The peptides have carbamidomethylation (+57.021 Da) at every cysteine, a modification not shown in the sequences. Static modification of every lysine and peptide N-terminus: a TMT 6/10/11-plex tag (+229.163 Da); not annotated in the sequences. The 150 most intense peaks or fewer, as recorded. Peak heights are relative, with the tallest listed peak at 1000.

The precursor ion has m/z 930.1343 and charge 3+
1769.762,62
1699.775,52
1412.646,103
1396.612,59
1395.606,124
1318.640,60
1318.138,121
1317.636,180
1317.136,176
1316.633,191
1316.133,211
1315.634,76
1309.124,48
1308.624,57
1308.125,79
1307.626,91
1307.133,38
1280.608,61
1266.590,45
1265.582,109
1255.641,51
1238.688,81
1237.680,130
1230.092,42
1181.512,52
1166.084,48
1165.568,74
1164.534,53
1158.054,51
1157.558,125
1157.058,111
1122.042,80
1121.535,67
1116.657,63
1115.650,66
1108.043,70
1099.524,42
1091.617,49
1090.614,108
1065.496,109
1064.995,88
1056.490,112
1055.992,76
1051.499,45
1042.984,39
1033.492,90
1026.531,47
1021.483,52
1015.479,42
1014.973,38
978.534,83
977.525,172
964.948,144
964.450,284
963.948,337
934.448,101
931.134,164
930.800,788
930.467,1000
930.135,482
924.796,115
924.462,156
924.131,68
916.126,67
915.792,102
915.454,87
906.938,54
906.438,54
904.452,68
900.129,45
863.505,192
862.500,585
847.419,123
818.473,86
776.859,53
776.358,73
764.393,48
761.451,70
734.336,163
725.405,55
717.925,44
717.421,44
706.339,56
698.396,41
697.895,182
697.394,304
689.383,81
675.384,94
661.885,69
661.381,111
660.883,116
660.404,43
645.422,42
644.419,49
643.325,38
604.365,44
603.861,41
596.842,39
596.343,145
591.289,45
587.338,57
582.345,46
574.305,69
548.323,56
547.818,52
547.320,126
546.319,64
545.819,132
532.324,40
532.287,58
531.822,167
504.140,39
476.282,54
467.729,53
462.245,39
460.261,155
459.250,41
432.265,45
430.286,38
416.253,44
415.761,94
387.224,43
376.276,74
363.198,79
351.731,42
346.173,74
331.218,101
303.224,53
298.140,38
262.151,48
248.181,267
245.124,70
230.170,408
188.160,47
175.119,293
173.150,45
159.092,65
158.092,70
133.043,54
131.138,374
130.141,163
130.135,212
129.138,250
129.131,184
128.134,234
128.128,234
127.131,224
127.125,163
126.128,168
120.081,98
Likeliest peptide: TENCLSSCVDRFIDTTLAITSR, probability 99%
Mods: only the fixed ones | Calculated mass: 2787.3734 Da | Precursor error: +2.7 ppm | Intensity explained: 68% | Bond coverage: 20 of 21 | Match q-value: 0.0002 | Taxon: Homo sapiens | Observed mass: 2787.381 Da
Interpreted peaks: precursor^3+ isotope (930.47), precursor^3+ 2nd isotope (930.80), y8 (862.50), precursor^3+ (930.14), cleaved tag (230.17), reporter (131.14), b14^2+ (963.95), y12^2+ (697.39), y1 (175.12), b14^2+ isotope (964.45), reporter (129.14), reporter (128.13), reporter (128.13), reporter (127.13), reporter (130.14), y8 isotope (863.51), reporter (129.13), y12^2+ isotope (697.90), y9 (977.53), reporter (126.13), precursor^3+ 3rd isotope (931.13), b4 (734.34), reporter (130.14), reporter (127.13), precursor-NH3^3+ (924.46), b2 (460.26), b14^2+ 2nd isotope (964.95), y11 (1237.68), y5 (547.32), b18^2+ isotope (1157.56), b10 (1395.61), b5 (847.42), precursor-NH3^3+ isotope (924.80), b16-NH3^2+ (1056.49), b18^2+ (1157.06), b16^2+ isotope (1065.50), y10 (1090.61), b6 (934.45), b1 (331.22), imm F (120.08), b16^2+ (1065.00), y9 isotope (978.53), y11 isotope (1238.69), b17^2+ isotope (1122.04), y3 (363.20), b16-H2O^2+ (1055.99), y3-NH3 (346.17), b11^2+ (776.36), y2-NH3 (245.12), y1-NH3 (158.09), y19^2+ (1108.04), y7 (761.45), b3 (574.31), precursor-H2O^3+ (924.13), b17^2+ (1121.54), b10 isotope (1396.61), internal DRFI (532.29), a4 (706.34), y5 isotope (548.32), y4 (476.28), b13^2+ (906.44), imm C(cam) (133.04), b13^2+ isotope (906.94), b11^2+ isotope (776.86), a1 (303.22), b8 (1181.51), b7 (1021.48), b18^2+ 2nd isotope (1158.05), y10 isotope (1091.62), y2 (262.15), a2 (432.27), y6 (660.40), internal TTLA (387.22), y19-NH3^2+ (1099.52), y12^2+ 2nd isotope (698.40)

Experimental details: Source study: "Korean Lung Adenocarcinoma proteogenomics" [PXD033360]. Species: Homo sapiens. Cleaved with trypsin. The mass spectrometer used was Q Exactive, with HCD as the fragmentation method.